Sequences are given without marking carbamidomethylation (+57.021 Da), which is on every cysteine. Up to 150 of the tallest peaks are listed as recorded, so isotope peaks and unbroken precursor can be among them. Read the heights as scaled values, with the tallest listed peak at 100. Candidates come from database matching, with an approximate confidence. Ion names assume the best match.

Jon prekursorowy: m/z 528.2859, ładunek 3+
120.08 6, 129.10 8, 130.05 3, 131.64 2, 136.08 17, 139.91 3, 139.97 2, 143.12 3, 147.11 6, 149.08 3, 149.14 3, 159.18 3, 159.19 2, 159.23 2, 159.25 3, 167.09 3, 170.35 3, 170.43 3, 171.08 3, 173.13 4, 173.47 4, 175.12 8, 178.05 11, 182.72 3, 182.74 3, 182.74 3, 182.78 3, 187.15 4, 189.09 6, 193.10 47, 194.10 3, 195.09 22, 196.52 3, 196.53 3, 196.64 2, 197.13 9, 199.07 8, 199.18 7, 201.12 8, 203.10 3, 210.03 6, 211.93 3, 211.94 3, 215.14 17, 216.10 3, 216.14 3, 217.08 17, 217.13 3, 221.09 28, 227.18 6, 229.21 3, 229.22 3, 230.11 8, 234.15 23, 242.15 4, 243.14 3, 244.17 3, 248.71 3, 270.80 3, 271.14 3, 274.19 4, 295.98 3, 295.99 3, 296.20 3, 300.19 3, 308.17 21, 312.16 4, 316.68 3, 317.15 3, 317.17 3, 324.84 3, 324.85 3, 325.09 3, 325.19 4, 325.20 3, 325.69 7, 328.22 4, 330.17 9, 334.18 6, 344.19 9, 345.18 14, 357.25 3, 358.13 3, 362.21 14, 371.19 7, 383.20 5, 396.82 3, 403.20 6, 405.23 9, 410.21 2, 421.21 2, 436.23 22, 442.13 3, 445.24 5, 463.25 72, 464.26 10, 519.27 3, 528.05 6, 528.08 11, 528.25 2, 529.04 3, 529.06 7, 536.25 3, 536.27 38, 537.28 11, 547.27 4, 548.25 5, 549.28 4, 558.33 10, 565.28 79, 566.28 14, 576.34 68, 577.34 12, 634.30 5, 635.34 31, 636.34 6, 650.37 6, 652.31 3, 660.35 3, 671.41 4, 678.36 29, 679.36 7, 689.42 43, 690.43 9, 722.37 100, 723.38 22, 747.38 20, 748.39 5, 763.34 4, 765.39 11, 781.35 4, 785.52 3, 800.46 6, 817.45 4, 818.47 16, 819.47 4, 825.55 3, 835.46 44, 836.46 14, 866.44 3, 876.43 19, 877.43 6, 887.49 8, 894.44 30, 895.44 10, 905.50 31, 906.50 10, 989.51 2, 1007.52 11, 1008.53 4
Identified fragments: [(147.11, "y1"), (234.15, "y2"), (362.21, "y3"), (463.25, "y4"), (576.34, "y5"), (689.42, "y6"), (818.47, "y7"), (905.50, "y8"), (195.09, "b2"), (308.17, "b3"), (436.23, "b4"), (565.28, "b5"), (678.36, "b6"), (765.39, "b7"), (383.20, "b7++"), (894.44, "b8"), (1007.52, "b9"), (129.10, "y1-H2O"), (216.14, "y2-H2O"), (344.19, "y3-H2O"), (345.18, "y3-NH3"), (445.24, "y4-H2O"), (558.33, "y5-H2O"), (671.41, "y6-H2O"), (800.46, "y7-H2O"), (887.49, "y8-H2O"), (547.27, "b5-H2O"), (548.25, "b5-NH3"), (660.35, "b6-H2O"), (747.38, "b7-H2O"), (876.43, "b8-H2O"), (989.51, "b9-H2O"), (167.09, "a2"), (537.28, "a5"), (650.37, "a6"), (866.44, "a8"), (173.13, "int IS-CO"), (187.15, "int LT-CO"), (189.09, "int SE-CO"), (197.13, "int LT-H2O"), (199.07, "int SE-H2O"), (199.18, "int LL-CO"), (201.12, "int IS"), (215.14, "int LT"), (216.10, "int QS"), (217.08, "int SE"), (227.18, "int LL"), (230.11, "int TQ"), (242.15, "int IQ"), (243.14, "int EI"), (312.16, "int EIS-H2O"), (317.15, "int TQS"), (328.22, "int LLT"), (330.17, "int EIS"), (371.19, "int IQE"), (464.26, "y4 iso1"), (566.28, "b5 iso1"), (577.34, "y5 iso1"), (679.36, "b6 iso1"), (690.43, "y6 iso1"), (748.39, "b7-H2O iso1"), (819.47, "y7 iso1"), (877.43, "b8-H2O iso1"), (895.44, "b8 iso1"), (906.50, "y8 iso1"), (1008.53, "b9 iso1")]
Interpretation: GHIQEISELLTQSK - almost certain
Mods: none; Elemental formula: C68H115N19O24; Precursor error: -0.2 ppm; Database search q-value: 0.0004; Observed mass: 1581.836 Da

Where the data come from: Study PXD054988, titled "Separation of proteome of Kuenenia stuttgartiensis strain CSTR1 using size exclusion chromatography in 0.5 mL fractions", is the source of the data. Sample source (organism): Candidatus Kuenenia stuttgartensis. Sample details: run type: fraction series; strain: CSTR1; material: cell extract; extract: size exclusion fraction F18 (0.5 mL); fraction: F18. Digestion: trypsin. Spectra were recorded on Orbitrap Fusion using HCD fragmentation.